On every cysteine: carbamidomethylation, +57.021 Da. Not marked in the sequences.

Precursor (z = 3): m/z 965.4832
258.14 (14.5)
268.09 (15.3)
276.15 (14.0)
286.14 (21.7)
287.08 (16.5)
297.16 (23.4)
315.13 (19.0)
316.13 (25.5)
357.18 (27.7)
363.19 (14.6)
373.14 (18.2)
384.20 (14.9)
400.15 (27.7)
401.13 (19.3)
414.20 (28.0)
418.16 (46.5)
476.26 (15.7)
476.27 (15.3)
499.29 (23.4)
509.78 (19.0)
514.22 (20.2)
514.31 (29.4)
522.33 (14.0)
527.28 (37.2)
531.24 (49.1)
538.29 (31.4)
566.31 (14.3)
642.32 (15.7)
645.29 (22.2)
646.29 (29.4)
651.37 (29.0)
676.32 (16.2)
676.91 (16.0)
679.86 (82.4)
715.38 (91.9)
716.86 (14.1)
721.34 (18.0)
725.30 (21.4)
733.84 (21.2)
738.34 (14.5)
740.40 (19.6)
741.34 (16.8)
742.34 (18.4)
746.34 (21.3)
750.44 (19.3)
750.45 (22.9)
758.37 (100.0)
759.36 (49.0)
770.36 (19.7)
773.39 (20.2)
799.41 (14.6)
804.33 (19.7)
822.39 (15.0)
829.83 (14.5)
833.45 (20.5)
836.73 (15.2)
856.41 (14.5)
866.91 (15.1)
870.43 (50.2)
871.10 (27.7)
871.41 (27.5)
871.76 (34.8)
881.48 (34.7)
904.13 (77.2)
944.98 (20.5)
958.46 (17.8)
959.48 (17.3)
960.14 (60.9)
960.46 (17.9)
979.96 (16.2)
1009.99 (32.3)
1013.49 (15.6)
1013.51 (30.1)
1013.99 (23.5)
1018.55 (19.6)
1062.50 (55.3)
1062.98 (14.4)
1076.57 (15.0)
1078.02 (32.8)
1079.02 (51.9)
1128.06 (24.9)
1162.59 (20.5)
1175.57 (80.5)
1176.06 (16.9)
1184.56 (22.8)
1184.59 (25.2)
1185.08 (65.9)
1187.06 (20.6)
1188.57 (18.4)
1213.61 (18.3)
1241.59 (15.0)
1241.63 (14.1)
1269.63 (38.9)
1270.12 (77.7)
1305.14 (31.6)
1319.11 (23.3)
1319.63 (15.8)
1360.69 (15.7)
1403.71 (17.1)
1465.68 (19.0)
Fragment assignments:
- 522.33: y4
- 651.37: y5 +E
- 750.44: y6 +V
- 881.48: y7 +M
- 1018.55: y8 +H
- 509.78: y8++
- 538.29: y9++ +G
- 1162.59: y10 +S
- 679.86: y12++ +PV
- 715.38: y13++ +A
- 944.98: y17++
- 1013.49: y18++ +H
- 1078.02: y19++ +E
- 1184.56: y21++ +NV
- 1269.63: y23++ +GI
- 1305.14: y24++ +A
- 870.43: y24+++
- 286.14: b3 +DAV
- 357.18: b4 +A
- 414.20: b5 +G
- 527.28: b6 +I
- 740.40: b8 +NV
- 1465.68: b14
- 866.91: b17++ +APV
- 1187.06: b23++
- 799.41: y15-H2O++
- 1175.57: y21-H2O++
- 1176.06: y21-NH3++
- 258.14: a3
- 499.29: a6
- 959.48: p-H2O+++
- 1013.99: y18++ M+1
- 1270.12: y23++ M+1
Match: DAVAGINVEHSWADAPVSGHMVEYVLK
How sure: 99%
PTMs: none
Calculated monoisotopic mass: 2893.4069 Da

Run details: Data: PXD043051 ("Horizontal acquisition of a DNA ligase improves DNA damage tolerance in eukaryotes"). In terms of species, the sample is from Adineta vaga. Recorded for this sample: material: whole animal soluble protein extract. Protease: trypsin. The instrument used was timsTOF Pro.